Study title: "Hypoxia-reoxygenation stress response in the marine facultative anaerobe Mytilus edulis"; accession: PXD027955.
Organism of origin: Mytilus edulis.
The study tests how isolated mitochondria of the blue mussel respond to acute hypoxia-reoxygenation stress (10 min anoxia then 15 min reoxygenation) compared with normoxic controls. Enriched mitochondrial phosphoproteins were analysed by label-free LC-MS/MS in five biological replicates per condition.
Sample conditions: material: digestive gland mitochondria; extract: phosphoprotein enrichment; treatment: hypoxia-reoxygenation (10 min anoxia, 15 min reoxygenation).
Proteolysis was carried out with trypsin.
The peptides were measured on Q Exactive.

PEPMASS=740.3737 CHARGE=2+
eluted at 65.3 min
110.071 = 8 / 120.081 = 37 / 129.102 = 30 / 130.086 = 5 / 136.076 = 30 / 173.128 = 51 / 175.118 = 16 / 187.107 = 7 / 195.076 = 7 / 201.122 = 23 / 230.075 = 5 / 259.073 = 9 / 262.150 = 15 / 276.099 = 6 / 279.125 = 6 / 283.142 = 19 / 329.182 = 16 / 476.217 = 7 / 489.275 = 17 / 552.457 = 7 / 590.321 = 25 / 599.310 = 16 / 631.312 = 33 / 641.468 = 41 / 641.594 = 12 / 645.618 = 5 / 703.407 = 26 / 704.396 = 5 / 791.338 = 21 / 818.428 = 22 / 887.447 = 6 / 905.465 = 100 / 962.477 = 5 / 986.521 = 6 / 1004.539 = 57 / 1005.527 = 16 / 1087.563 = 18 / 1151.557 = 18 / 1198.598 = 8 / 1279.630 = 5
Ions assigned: y(8) 905.465, y(9) 1004.539, a(2) 173.128, y(11)-H2O++ 631.312, y(6) 703.407, y(5) 590.321, b(2) 201.122, y(7) 818.428, y(10) 1151.557, y(10)-CH4SO 1087.563, y(4) 489.275, b(3) 329.182, y(1) 175.118, y(2) 262.150, b(4) 476.217, VS internal 187.107, QM[+15.9949] internal 276.099, y(9)-H2O 986.521, y(8)-H2O 887.447, y(11) 1279.630
Sequence: TVQM[+15.9949]VSDLTQVSR
Posterior probability: 0.99
Runners-up: none close
Modified residues: oxidation on M4
Chemical formula: C60H106N18O23S
Calculated monoisotopic mass: 1478.7399 Da
Intensity explained: 62%
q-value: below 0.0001
Taxon: Mytilus edulis
Neutral mass: 1478.733 Da
Order taken from the database: T1-V2, Q10-V11